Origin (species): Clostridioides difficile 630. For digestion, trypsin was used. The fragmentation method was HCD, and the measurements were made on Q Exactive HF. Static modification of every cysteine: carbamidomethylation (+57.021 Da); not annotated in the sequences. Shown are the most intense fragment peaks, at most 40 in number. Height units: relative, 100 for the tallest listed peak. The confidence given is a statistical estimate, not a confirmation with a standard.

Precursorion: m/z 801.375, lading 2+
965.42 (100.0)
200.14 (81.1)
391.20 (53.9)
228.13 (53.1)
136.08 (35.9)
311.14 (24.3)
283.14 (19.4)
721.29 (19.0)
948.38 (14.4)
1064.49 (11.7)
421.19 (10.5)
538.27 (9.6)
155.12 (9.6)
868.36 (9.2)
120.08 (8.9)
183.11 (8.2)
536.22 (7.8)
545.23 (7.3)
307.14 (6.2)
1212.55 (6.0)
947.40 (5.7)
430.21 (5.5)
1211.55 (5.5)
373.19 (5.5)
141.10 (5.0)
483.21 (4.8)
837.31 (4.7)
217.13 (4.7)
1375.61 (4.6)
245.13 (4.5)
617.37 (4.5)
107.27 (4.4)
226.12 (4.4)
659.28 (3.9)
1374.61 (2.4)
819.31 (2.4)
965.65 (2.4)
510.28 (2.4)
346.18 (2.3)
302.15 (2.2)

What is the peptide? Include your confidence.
{"NIYFVPFGQDNCK": "confident, 99%"}

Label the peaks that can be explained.
965.42 = y8, 200.14 = a2, 391.20 = b3, 228.13 = b2, 136.08 = imm. Y, 311.14 = int. YF, 283.14 = int. YF-CO, 721.29 = y6, 948.38 = y8-NH3, 1064.49 = y9, 421.19 = y3, 538.27 = b4, 868.36 = y7, 120.08 = imm. F, 536.22 = y4, 545.23 = int. PFGQD, 307.14 = y2, 1212.55 = y10 13C, 947.40 = y8-H2O, 430.21 = int. PFGQ, 1211.55 = y10, 373.19 = b3-H2O, 483.21 = y8^2, 217.13 = int. PF-CO, 245.13 = int. PF, 659.28 = int. PFGQDN, 1374.61 = y11, 302.15 = int. PFG

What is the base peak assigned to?
It is y8 at m/z 965.42: the last 8 residues (PFGQDNCK), charge 1+.

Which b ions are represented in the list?
b2, b3 and b4.

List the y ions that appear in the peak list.
y2, y3, y4, y6, y7, y8, y9, y10 and y11.

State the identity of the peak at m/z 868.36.
m/z 868.36 = y7; the last 7 residues (FGQDNCK), charge 1+.